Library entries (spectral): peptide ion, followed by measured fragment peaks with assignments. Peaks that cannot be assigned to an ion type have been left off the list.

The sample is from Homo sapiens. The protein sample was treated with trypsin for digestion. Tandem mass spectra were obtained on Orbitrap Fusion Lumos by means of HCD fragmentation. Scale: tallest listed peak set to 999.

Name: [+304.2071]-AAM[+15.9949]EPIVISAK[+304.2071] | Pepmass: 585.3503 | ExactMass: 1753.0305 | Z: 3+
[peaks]
173.128 35 (internal IS-CO) / 183.149 379 (internal PI-CO) / 201.123 36 (internal IS) / 211.144 93 (internal PI) / 305.214 83 (whole tag) / 310.213 41 (internal PIV) /
376.251 60 (b1) / 447.289 191 (b2) / 451.320 660 (y1) / 522.357 332 (y2) / 530.325 45 (b3-CH4SO) / 594.324 243 (b3) /
609.389 638 (y3) / 659.368 137 (b4-CH4SO) / 695.371 51 (a4) / 722.473 254 (y4) / 723.366 999 (b4) / 821.540 141 (y5) /
869.503 45 (b6-CH4SO) / 905.507 43 (a6) / 933.501 205 (b6) / 1032.571 91 (b7)
END
Confidence: almost certain

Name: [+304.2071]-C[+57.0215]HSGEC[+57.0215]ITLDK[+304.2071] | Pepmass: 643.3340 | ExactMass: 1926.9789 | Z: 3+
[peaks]
110.072 54 (imm H) / 301.656 153 (b2 2+) / 305.215 67 (whole tag) / 336.166 66 (b3-H2O 2+) / 345.172 206 (b3 2+) / 347.102 50 (internal GEC[+57.0215]) /
364.678 181 (b4-H2O 2+) / 373.683 176 (b4 2+) / 429.199 81 (b5-H2O 2+) / 438.204 720 (b5 2+) / 451.321 492 (y1) / 465.246 171 (b1) /
509.214 115 (b6-H2O 2+) / 518.219 999 (b6 2+) / 566.348 717 (y2) / 574.310 90 (a2) / 574.761 132 (b7 2+) / 602.305 271 (b2) /
616.280 390 (b8-H2O 2+) / 679.432 432 (y3) / 689.336 99 (b3) / 746.358 56 (b4) / 780.479 702 (y4) / 847.406 54 (a5) /
875.400 234 (b5) / 893.563 111 (y5) / 1035.430 76 (b6) / 1053.596 55 (y6)
END
Confidence: almost certain

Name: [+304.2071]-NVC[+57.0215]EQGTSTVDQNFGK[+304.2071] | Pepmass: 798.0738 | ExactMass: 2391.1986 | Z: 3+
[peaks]
240.098 54 (internal EQ-H2O) / 244.093 74 (internal DQ) / 258.108 48 (internal EQ) / 305.214 56 (whole tag) / 358.136 50 (internal DQN) / 419.257 177 (b1) /
451.320 210 (y1) / 490.331 70 (a2) / 508.342 999 (y2) / 518.326 438 (b2) / 655.410 486 (y3) / 678.356 382 (b3) /
752.426 64 (y4-NH3) / 769.453 279 (y4) / 779.404 72 (a4) / 807.400 430 (b4) / 880.485 143 (y5-NH3) / 897.512 99 (y5) /
907.461 54 (a5) / 935.458 357 (b5) / 992.479 217 (b6) / 995.514 102 (y6-NH3) / 1012.538 269 (y6) / 1065.532 40 (a7) /
1075.516 50 (b7-H2O) / 1093.526 175 (b7) / 1162.548 52 (b8-H2O) / 1180.559 73 (b8) / 1263.597 137 (b9-H2O) / 1281.607 52 (b9) /
1362.662 36 (b10-H2O) / 1495.704 65 (b11) / 1496.707 67 (b11 isotope)
END
Confidence: almost certain